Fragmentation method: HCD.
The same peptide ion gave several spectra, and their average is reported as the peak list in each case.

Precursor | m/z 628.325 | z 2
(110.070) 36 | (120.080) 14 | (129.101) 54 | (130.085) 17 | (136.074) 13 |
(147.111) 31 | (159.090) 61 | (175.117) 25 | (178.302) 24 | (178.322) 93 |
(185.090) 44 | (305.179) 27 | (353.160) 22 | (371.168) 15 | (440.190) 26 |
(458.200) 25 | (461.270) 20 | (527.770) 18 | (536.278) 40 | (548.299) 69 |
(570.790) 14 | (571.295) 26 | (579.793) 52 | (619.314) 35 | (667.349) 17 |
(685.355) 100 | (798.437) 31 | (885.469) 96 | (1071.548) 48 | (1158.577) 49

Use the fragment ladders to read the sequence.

Given a precursor m/z of 628.325 and a charge of 2+, the neutral mass equals 1254.635 Da.

y ions in order from the C-terminus, measured from water plus a proton (19.018):
y1 147.111: +128.093 = K
y3 305.179: +158.068 = a mass that would fit A + S, or G + T
y? 461.270: +156.091 = a mass that would fit R, or G + V
y? 548.299: +87.029 = S
y? 685.355: +137.056 = H
y? 798.437: +113.082 = L/I
y? 885.469: +87.032 = S
y? 1071.548: +186.079 = W
y? 1158.577: +87.029 = S
The whole peptide (MH+) lies 97.07 above the last y ion, matching P

b series (read from the N-terminus; start 1.007, a proton):
b2 185.090: +184.083 = a mass that would fit P + S
b3 371.168: +186.078 = W
b4 458.200: +87.032 = S

Result: PSWSLHS<156.091><158.068>K, incomplete where a mass is shown. Read L as L or I.

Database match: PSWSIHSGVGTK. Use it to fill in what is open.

- GV: calculated 156.090, observed 156.091
- GT: calculated 158.069, observed 158.068
Whole peptide: calculated 1254.636 Da, measured 1254.635.

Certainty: 0.99
Peaks accounted for:
| m/z | ion |
|---|---|
| 147.111 | y1+ |
| 305.179 | y3+ |
| 461.270 | y5+ |
| 548.299 | y6+ |
| 685.355 | y7+ |
| 798.437 | y8+ |
| 885.469 | y9+ |
| 1071.548 | y10+ |
| 536.278 | y10++ |
| 1158.577 | y11+ |
| 579.793 | y11++ |
| 185.090 | b2+ |
| 371.168 | b3+ |
| 458.200 | b4+ |
| 129.101 | y1-H2O+ |
| 130.085 | y1-NH3+ |
| 667.349 | y7-H2O+ |
| 527.770 | y10-NH3++ |
| 570.790 | y11-H2O++ |
| 353.160 | b3-H2O+ |
| 440.190 | b4-H2O+ |
| 619.314 | prec-H2O++ |
| 110.070 | Imm-H |
| 159.090 | Imm-W |